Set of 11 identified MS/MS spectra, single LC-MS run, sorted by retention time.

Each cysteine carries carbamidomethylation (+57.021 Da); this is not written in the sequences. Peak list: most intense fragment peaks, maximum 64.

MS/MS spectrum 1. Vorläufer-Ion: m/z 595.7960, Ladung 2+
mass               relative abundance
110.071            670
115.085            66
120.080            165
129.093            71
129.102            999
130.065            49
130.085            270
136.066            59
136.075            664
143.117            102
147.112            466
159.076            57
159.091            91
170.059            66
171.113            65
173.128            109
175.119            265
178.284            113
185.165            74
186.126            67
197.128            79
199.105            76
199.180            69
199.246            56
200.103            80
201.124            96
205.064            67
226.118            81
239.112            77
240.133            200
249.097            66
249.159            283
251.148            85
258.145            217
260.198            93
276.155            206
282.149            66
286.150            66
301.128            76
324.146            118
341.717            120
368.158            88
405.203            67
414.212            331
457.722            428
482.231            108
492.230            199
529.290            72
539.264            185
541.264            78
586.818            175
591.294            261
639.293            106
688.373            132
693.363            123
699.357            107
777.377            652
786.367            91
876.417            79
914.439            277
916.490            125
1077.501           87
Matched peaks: immonium H at 110.071; y1-18 at 129.102; y1-17 at 130.085; immonium Y at 136.075; y1 at 147.112; immonium W at 159.091; a2 at 249.159; y2-18 at 258.145; y2 at 276.155; int(YH) at 301.128; int(HW) at 324.146; y3 at 405.203; b3 at 414.212; y7^2+ at 457.722; y4 at 492.230; y8^2+ at 539.264; y5 at 591.294; b5 at 699.357; y6 at 777.377; y7 at 914.439; y8 at 1077.501
First choice: IYHWVSEEK
Assignment confidence: 99%

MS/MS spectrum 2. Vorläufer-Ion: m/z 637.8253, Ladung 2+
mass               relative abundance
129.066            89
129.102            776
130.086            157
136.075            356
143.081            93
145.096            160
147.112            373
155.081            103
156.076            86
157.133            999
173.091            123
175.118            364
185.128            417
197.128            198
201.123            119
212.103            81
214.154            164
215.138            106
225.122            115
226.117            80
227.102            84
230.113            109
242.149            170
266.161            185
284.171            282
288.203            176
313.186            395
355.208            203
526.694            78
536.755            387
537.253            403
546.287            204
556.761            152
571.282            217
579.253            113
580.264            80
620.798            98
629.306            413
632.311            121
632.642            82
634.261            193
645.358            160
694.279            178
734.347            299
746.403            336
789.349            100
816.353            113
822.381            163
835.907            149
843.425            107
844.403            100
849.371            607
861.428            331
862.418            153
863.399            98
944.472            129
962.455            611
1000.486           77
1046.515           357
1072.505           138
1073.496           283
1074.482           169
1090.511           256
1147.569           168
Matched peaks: y1-18 at 129.102; y1-17 at 130.086; immonium Y at 136.075; y1 at 147.112; a2 at 157.133; b2 at 185.128; int(IQ-28) at 214.154; int(IQ) at 242.149; y2-18 at 266.161; y2 at 284.171; b3 at 313.186; y3 at 355.208; y9-18^2+ at 536.755; y9-18^2+ M+1 at 537.253; y5 at 571.282; precursor-17^2+ at 629.306; y6 at 734.347; y7 at 849.371; y8 at 962.455; y9-18 at 1072.505; y9-17 at 1073.496; y9 at 1090.511
First choice: AIQLDYSEAHK
Assignment confidence: 99%

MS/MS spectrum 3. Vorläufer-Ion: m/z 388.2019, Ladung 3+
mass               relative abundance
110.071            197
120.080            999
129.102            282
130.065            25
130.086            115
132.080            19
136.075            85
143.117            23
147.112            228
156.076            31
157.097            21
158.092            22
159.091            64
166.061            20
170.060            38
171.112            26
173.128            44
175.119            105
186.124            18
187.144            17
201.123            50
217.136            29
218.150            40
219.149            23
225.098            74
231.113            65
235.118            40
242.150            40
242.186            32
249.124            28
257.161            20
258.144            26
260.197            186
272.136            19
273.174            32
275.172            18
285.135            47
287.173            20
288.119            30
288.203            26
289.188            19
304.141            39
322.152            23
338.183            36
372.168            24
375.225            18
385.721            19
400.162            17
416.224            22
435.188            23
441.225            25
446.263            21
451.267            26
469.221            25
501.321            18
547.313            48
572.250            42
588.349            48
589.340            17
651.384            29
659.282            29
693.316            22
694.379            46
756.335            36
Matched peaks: immonium H at 110.071; immonium F at 120.080; y1-18 at 129.102; y1-17 at 130.086; y1 at 147.112; a2 at 217.136; int(SH) at 225.098; int(FT-18) at 231.113; y2-18 at 242.186; int(FT) at 249.124; y2 at 260.197; int(HF) at 285.135; int(TAD) at 288.119; int(PSH-18) at 304.141; int(PSH) at 322.152; int(SHF) at 372.168; y3 at 375.225; y7^2+ at 416.224; int(FTAD) at 435.188; a4 at 441.225; y4 at 446.263; b4 at 469.221; y5 at 547.313; y6 at 694.379
First choice: FPSHFTADLK
Assignment confidence: 99%

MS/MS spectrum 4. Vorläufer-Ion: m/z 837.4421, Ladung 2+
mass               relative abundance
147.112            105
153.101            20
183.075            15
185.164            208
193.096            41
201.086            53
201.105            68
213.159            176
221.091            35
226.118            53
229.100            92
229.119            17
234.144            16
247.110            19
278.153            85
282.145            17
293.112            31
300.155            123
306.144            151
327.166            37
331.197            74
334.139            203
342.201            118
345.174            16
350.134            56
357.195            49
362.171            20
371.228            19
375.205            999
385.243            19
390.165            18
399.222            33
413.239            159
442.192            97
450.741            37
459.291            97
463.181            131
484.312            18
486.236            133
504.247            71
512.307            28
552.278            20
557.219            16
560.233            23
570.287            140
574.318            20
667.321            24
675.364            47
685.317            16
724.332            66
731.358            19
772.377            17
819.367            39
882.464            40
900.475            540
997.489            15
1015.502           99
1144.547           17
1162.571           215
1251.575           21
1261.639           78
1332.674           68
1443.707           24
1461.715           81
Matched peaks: y1 at 147.112; int(EA-18) at 183.075; a2 at 185.164; int(EA) at 201.086; b2 at 213.159; int(PQ) at 226.118; int(VE) at 229.119; y2 at 234.144; int(VEA-18) at 282.145; int(VEA) at 300.155; int(PQT) at 327.166; y3 at 331.197; b3 at 342.201; int(TDK) at 345.174; int(VFD) at 362.171; a4 at 385.243; int(VEAV) at 399.222; b4 at 413.239; int(DPQT) at 442.192; y8^2+ at 450.741; y4 at 459.291; a5 at 484.312; b5 at 512.307; int(PQTDK) at 570.287; y5 at 574.318; y6 at 675.364; y13^2+ at 731.358; y14-17^2+ at 772.377; y8-18 at 882.464; y8 at 900.475; y9-18 at 997.489; y9 at 1015.502; y10 at 1162.571; y11 at 1261.639; y12 at 1332.674; y13-18 at 1443.707; y13 at 1461.715
First choice: LVEAVFDPQTDKPSK
Assignment confidence: 99%

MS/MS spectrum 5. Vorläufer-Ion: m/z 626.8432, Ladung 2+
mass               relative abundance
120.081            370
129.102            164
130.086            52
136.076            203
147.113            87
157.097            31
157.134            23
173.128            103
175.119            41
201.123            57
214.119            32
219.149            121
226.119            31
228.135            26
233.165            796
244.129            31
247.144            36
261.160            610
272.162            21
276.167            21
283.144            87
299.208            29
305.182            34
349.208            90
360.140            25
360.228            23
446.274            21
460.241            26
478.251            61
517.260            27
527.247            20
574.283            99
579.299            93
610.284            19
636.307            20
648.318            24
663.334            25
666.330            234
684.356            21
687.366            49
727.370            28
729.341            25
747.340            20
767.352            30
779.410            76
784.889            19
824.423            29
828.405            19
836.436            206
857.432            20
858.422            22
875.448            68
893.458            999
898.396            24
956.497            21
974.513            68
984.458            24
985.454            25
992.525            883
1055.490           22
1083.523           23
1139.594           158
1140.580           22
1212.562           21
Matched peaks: immonium F at 120.081; y1-18 at 129.102; y1-17 at 130.086; y1 at 147.113; int(VG) at 157.097; int(LS-28) at 173.128; int(LS) at 201.123; int(VGG) at 214.119; int(FV-28) at 219.149; int(GGL) at 228.135; a2 at 233.165; int(FV) at 247.144; b2 at 261.160; y3 at 349.208; b3 at 360.228; y4-18 at 460.241; y4 at 478.251; y5 at 579.299; y6-18 at 648.318; y6 at 666.330; y7 at 779.410; y8 at 836.436; y9-18 at 875.448; y9 at 893.458; y10-18 at 974.513; y10 at 992.525; y11 at 1139.594
First choice: IFVGGLSTETTK
Assignment confidence: 99%

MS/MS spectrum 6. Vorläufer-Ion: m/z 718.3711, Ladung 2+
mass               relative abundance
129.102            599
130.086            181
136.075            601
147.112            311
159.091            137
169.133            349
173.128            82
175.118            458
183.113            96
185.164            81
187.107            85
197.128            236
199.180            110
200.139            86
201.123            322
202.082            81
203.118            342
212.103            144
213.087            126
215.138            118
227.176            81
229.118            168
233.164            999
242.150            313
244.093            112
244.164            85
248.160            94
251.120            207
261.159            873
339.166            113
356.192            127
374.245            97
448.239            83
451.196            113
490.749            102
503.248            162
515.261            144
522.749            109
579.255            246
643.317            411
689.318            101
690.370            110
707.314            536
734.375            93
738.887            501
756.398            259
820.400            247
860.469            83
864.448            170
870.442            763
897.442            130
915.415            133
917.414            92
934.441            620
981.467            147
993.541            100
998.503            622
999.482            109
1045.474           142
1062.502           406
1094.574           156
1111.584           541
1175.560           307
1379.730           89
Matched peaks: y1 at 175.118; a2 at 233.164; b2 at 261.159; int(LQN) at 356.192; b3 at 374.245; y3 at 451.196; y8-18^2+ at 522.749; y4 at 579.255; y5-64 at 643.317; y5 at 707.314; y6-64 at 756.398; y6 at 820.400; y7-64 at 870.442; y7-17 at 917.414; y7 at 934.441; y8-64 at 998.503; y8-17 at 1045.474; y8 at 1062.502; y9-64 at 1111.584
First choice: FLLQNIQQM[+15.9949]ER
Assignment confidence: 99%

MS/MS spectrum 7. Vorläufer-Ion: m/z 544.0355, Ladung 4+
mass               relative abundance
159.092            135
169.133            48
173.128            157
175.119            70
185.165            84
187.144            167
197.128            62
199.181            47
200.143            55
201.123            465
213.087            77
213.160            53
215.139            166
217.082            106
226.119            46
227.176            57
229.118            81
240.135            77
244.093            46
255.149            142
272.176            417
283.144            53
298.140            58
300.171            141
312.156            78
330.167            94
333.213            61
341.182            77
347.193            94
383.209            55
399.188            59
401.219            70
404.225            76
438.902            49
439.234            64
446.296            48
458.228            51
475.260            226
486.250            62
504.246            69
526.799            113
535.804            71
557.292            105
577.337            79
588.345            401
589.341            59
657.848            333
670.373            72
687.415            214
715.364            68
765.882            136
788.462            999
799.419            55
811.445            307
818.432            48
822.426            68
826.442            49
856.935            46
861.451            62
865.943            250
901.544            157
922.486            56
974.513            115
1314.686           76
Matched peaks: a2 at 187.144; b2-18 at 197.128; b2 at 215.139; b3-18 at 312.156; b3 at 330.167; y3 at 333.213; int(PDK) at 341.182; y11^3+ at 438.902; y11^3+ M+1 at 439.234; y4 at 446.296; int(PDKY) at 504.246; y5 at 577.337; y11^2+ at 657.848; y12^2+ at 715.364; y13^2+ at 765.882; y7 at 811.445; y14^2+ at 822.426; y15-18^2+ at 856.935; y15^2+ at 865.943; y16^2+ at 922.486; y8 at 974.513; y11 at 1314.686
First choice: LTDISLTDPDKYPHMLSVK
Assignment confidence: 99%

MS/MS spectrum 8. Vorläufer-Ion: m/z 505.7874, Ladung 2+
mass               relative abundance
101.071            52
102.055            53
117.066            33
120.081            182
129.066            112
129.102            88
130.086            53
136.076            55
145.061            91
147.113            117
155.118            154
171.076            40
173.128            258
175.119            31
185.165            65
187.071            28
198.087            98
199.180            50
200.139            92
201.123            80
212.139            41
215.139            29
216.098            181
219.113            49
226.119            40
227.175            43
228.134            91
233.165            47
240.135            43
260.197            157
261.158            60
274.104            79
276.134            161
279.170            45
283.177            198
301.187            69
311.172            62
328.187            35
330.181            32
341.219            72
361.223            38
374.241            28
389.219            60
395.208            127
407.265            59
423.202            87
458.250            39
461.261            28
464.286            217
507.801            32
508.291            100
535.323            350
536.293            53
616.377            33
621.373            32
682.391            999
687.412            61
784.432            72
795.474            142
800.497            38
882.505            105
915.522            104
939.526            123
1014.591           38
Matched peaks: a2 at 101.071; int(GS-28) at 117.066; immonium F at 120.081; b2 at 129.066; y1-18 at 129.102; y1-17 at 130.086; int(GS) at 145.061; y1 at 147.113; int(SI-28) at 173.128; b3-18 at 198.087; int(SI) at 201.123; b3 at 216.098; int(FA) at 219.113; int(IF-28) at 233.165; y2 at 260.197; int(IF) at 261.158; int(FAG) at 276.134; b4-18 at 311.172; int(IFAG) at 389.219; y3 at 407.265; int(FAGF) at 423.202; y9-18^2+ at 461.261; y4 at 464.286; y5 at 535.323; y6 at 682.391; y7 at 795.474; y8 at 882.505; y9 at 939.526
First choice: AGSIFAGFLK
Assignment confidence: 99%

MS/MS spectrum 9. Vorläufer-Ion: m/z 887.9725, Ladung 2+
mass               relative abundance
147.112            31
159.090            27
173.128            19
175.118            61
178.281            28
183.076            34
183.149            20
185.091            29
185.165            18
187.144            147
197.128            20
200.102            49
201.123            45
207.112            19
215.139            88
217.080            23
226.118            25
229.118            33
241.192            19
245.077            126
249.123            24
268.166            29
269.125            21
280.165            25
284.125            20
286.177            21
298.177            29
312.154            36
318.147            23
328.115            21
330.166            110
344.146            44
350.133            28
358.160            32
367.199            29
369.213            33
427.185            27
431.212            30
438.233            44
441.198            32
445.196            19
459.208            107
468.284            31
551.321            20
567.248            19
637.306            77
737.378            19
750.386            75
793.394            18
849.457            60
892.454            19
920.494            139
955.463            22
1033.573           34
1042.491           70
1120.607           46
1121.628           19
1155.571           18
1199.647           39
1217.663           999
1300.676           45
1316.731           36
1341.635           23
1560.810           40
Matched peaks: int(TV-28) at 173.128; y1 at 175.118; a2 at 187.144; b2-18 at 197.128; int(TV) at 201.123; b2 at 215.139; int(DE-28) at 217.080; int(ID) at 229.118; int(DE) at 245.077; int(VPT-18) at 280.165; int(VPT) at 298.177; b3-18 at 312.154; b3 at 330.166; int(DEV) at 344.146; int(IDE) at 358.160; int(PTVA) at 369.213; a4 at 431.212; b4-18 at 441.198; b4 at 459.208; int(PTVAV) at 468.284; y7 at 637.306; y8 at 750.386; y9 at 849.457; y10 at 920.494; y12 at 1120.607; y13-18 at 1199.647; y13 at 1217.663; y14 at 1316.731; y16 at 1560.810
First choice: TIDEVPTVAVLGSGGGFR
Assignment confidence: 99%

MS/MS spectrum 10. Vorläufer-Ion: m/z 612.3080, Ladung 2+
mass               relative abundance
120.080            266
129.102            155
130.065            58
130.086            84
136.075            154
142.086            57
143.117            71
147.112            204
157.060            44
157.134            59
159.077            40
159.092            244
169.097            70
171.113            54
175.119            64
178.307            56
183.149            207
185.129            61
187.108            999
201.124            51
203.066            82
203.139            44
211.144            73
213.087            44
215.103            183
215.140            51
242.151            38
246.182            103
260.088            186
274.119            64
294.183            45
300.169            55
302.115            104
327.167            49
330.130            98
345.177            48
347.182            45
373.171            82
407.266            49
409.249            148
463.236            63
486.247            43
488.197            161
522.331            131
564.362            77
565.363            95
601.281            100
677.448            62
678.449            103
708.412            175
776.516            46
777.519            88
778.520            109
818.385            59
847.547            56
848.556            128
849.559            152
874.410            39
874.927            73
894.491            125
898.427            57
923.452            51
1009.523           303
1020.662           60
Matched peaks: y1-18 at 129.102; y1-17 at 130.086; immonium Y at 136.075; y1 at 147.112; immonium W at 159.092; a2 at 187.108; b2 at 215.103; y2 at 246.182; int(DW-28) at 274.119; int(WL) at 300.169; int(DW) at 302.115; b3 at 330.130; y3 at 409.249; int(WLY) at 463.236; int(DWW) at 488.197; y4 at 522.331; int(DWWL) at 601.281; y5 at 708.412; y6 at 894.491; y7 at 1009.523
First choice: DVDWWLYVK
Assignment confidence: 99%

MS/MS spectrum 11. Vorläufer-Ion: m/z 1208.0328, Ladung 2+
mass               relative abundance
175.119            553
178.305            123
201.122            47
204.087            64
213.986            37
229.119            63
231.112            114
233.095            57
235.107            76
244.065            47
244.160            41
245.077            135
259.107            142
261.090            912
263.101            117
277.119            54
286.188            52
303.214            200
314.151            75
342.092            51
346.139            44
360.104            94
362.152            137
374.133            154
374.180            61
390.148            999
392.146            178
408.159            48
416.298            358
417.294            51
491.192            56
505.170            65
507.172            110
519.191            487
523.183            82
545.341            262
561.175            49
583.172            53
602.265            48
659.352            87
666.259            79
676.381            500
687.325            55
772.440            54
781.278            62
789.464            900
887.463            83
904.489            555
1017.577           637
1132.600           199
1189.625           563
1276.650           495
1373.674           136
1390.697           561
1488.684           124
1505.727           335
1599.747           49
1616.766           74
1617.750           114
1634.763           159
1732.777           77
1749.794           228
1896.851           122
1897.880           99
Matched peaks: y1 at 175.119; int(DI-28) at 201.122; int(DI) at 229.119; a2 at 231.112; int(ME-28) at 233.095; int(FD-28) at 235.107; int(DE) at 245.077; b2 at 259.107; int(ME) at 261.090; int(FD) at 263.101; int(EF) at 277.119; y2-17 at 286.188; y2 at 303.214; int(DED-18) at 342.092; int(DED) at 360.104; a3 at 362.152; int(DNSG) at 374.133; b3 at 390.148; int(EFD) at 392.146; int(FME) at 408.159; y3 at 416.298; a4 at 491.192; int(FDED) at 507.172; b4 at 519.191; int(MEFD) at 523.183; y4 at 545.341; y5-17 at 659.352; b5 at 666.259; y5 at 676.381; y6-17 at 772.440; b6 at 781.278; y6 at 789.464; y7-17 at 887.463; y7 at 904.489; y8 at 1017.577; y9 at 1132.600; y10 at 1189.625; y11 at 1276.650; y12-17 at 1373.674; y12 at 1390.697; y13-17 at 1488.684; y13 at 1505.727; y14-18 at 1616.766; y14-17 at 1617.750; y14 at 1634.763; y15-17 at 1732.777; y15 at 1749.794; y16 at 1896.851
First choice: [-17.0265]-QFMEFDEDNSGDIDIMELKR
Assignment confidence: 99%

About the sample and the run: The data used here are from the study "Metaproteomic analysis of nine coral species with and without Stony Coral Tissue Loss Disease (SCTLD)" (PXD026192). Experimental condition: organism: Dichocoenia stokesii; material: coral nubbin (tissue with skeleton). Proteins were digested with trypsin. The mass spectrometer was Orbitrap Fusion Lumos.